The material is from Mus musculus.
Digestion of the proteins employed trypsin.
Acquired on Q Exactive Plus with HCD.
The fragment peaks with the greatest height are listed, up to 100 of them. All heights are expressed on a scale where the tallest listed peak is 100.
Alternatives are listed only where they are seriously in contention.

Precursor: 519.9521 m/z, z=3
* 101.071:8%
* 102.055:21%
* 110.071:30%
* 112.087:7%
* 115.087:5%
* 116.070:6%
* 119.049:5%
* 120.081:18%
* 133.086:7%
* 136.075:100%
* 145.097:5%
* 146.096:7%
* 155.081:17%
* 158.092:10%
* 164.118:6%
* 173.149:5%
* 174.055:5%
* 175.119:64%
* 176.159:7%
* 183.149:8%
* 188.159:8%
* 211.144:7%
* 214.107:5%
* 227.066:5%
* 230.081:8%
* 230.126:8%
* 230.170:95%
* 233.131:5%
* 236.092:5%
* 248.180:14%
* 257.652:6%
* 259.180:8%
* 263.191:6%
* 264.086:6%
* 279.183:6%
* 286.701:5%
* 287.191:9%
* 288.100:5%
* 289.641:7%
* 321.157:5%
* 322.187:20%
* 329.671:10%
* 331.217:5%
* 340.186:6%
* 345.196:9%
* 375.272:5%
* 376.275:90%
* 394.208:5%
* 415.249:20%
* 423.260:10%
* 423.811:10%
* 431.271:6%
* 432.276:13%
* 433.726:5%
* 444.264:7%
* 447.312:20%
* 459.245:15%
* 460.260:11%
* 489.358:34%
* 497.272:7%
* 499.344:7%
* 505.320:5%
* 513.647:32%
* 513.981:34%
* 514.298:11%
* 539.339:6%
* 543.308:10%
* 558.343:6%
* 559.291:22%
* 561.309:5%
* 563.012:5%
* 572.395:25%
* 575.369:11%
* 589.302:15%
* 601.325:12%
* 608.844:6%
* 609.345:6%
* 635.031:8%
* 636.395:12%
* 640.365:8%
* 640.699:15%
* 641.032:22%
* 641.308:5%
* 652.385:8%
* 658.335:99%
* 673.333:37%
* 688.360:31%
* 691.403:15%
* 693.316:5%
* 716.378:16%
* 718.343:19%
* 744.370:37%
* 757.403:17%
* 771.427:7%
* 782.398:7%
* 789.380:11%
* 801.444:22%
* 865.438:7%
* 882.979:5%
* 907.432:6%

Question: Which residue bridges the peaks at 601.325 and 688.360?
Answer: Taking the difference yields 87.035, in agreement with serine (S), residue mass 87.032.

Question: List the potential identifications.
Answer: [TMT6plex]-GQQDVLSSPLER
Match confidence: 99%

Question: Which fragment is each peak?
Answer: 175.119 y1; 514.298 y4; 257.652 y4++; 601.325 y5; 688.360 y6; 801.444 y7; 287.191 b1; 415.249 b2; 543.308 b3; 658.335 b4; 757.403 b5; 158.092 y1-NH3; 497.272 y4-NH3; 641.308 b4-NH3; 340.186 int. PLE; 101.071 imm Q; 102.055 imm E; 112.087 imm R-NH3; 230.170 intact tag

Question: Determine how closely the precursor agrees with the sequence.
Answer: Theory gives m/z 519.9527; the error is then -1.1 ppm.

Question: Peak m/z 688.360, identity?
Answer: m/z: 688.360 | Ion: y6 | Description: the last 6 residues (SSPLER), charge 1+